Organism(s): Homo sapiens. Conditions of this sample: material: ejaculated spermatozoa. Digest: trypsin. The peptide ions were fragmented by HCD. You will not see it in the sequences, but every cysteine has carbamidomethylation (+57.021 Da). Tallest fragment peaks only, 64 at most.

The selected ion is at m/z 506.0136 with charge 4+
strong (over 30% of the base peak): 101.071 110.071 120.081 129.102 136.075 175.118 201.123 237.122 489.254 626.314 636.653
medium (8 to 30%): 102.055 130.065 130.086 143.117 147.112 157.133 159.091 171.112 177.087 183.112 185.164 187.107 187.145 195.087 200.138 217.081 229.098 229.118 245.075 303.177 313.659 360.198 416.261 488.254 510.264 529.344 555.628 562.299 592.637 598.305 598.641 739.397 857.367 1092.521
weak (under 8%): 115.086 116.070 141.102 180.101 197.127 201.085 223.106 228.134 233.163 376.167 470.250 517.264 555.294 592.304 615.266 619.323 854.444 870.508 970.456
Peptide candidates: {"LDEQNRVDLAQIHWQR": 0.99}
Modified residues: none; Molecular formula: C87H137N29O27; Calculated mass: 2020.0239 Da; Mass error: +0.7 ppm; Bonds covered: 9 of 15; Source protein: Coiled-coil domain-containing protein 166 (CCDC166, P0CW27); Protein positions: 94-109; Measured neutral mass: 2020.025 Da; Stretches of unproven order: Q4-D8, L9-Q11
Assigned peaks: 101.071 = imm(Q), 102.055 = imm(E), 110.071 = imm(H), 159.091 = imm(W), 175.118 = y1, 201.123 = a2, 229.118 = b2, 303.177 = y2, 313.659 = y4^2, 489.254 = y3, 555.294 = y13^3, 555.628 = y13^3 isotope, 598.305 = y14^3, 598.641 = y14^3 isotope, 626.314 = y4, 636.653 = y15^3, 739.397 = y5, 970.456 = b8